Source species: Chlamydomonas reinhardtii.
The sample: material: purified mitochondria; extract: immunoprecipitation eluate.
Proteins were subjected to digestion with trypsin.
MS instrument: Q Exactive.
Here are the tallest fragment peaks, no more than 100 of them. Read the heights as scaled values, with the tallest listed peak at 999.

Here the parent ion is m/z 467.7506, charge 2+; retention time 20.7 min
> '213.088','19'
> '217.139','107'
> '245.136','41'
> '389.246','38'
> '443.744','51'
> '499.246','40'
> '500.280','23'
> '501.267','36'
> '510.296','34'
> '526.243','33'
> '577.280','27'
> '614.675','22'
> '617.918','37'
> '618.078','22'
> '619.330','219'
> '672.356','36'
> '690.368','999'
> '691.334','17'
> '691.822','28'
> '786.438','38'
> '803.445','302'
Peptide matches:
- MIATEIEK (prob. 0.99)
Mods: none
Chemical formula: C40H71N9O14S
Matched intensity: 83%
Bonds covered: 4 of 7
Measured neutral mass: 933.487 Da
Residues the ladder does not order: T4-E5, I6-K8
Marked peaks: 690.368 is y6, 803.445 is y7, 619.330 is y5, 217.139 is a2, 245.136 is b2, 389.246 is y3, 786.438 is y7-17, 672.356 is y6-18, 500.280 is y4-18